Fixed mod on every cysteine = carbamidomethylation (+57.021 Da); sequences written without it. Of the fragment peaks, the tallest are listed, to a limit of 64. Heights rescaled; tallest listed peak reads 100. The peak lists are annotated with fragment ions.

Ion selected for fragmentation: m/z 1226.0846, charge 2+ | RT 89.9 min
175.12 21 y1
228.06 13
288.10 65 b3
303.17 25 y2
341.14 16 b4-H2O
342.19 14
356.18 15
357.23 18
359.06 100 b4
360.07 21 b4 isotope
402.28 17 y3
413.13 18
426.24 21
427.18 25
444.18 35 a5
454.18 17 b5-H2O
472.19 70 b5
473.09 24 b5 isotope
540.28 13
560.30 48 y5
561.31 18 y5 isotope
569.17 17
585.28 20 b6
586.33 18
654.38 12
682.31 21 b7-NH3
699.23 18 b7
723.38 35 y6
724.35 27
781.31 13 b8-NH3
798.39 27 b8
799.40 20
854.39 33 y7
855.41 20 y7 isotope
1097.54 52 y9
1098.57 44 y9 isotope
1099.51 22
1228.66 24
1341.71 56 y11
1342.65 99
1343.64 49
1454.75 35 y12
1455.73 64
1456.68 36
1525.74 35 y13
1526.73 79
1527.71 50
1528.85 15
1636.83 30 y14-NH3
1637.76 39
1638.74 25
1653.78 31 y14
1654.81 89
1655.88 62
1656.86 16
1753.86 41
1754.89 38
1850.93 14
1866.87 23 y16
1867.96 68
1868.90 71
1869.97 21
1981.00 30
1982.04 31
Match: DGDAIINVQAIDEGWMYGTVQR, high
PTMs: none; Molecular formula: C106H163N29O36S; Share of listed intensity explained: 44%; Cleavages seen: 16 of 21; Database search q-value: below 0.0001

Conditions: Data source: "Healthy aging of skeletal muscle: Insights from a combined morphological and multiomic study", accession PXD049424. The specimen is from Homo sapiens. Experimental condition: material: skeletal muscle biopsy; clinical group: healthy (no neuromuscular disorder); extract: whole tissue protein lysate, tryptic digest. Protein cleavage by trypsin. MS2 spectra: HCD, acquired on Orbitrap Fusion Lumos. Low-resolution MS/MS; allow 0.5 m/z on fragment masses.